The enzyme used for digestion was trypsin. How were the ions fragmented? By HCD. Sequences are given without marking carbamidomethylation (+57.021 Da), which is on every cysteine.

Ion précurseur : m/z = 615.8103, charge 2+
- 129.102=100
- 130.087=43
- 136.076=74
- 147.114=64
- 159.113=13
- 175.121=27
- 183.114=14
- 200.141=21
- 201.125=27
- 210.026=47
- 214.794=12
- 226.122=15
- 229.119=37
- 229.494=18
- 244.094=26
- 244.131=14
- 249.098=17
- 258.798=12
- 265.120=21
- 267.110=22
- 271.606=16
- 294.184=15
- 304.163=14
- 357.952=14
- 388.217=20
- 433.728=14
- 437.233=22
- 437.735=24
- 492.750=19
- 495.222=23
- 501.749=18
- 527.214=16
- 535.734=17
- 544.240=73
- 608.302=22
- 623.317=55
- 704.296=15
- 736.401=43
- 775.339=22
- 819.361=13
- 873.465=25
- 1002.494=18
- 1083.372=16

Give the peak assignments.
129.102: y1-H2O
130.087: y1-NH3
147.114: y1
201.125: a2
229.119: b2
294.184: y2
437.233: y7++
437.735: y7++ isotope
492.750: y8-H2O++
495.222: b4
501.749: y8++
608.302: b5
623.317: y5
736.401: y6
873.465: y7
1002.494: y8

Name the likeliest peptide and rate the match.
- LDEHLSNQFK (confidence 99%)

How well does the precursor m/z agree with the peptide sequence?
The calculated m/z is 615.8093, so the error is +1.6 ppm.

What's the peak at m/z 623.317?
m/z 623.317 corresponds to y5, i.e. the last 5 residues (SNQFK), charge 1+.

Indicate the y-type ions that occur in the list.
y1, y2, y5, y6, y7 and y8.

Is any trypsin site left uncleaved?
There are none.